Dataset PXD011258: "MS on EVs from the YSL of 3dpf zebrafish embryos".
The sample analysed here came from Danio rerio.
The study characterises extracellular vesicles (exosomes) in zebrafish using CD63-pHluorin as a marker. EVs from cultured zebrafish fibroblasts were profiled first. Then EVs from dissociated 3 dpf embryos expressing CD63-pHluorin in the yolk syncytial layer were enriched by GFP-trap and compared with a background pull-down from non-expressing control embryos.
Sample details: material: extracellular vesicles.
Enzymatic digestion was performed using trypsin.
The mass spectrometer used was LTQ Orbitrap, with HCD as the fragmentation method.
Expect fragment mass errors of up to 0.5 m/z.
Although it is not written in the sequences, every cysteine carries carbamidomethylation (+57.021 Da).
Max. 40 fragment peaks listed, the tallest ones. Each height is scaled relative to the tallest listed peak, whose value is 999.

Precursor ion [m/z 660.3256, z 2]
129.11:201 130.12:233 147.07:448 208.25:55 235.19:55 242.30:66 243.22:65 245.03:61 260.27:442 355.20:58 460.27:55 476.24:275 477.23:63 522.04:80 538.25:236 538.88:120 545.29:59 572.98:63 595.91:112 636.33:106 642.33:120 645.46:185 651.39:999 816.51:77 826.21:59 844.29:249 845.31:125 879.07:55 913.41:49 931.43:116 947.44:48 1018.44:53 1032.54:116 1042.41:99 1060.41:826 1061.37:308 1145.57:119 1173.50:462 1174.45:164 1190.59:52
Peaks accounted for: 129.11: y1-H2O | 130.12: b1 | 147.07: y1 | 242.30: y2-H2O | 245.03: b2 | 260.27: y2 | 355.20: b3-H2O | 460.27: b4 | 476.24: y4 | 477.23: y4 isotope | 538.25: y9++ | 595.91: y10++ | 651.39: p-H2O++ | 826.21: b7-H2O | 844.29: b7 | 845.31: b7 isotope | 913.41: b8-H2O | 931.43: b8 | 947.44: y8 | 1042.41: b9-H2O | 1060.41: b9 | 1061.37: b9 isotope | 1145.57: a10 | 1173.50: b10 | 1174.45: b10 isotope | 1190.59: y10
Assignment: (+42.01)-SDQSRLDSELK - 80%
Observed mass: 1318.637 Da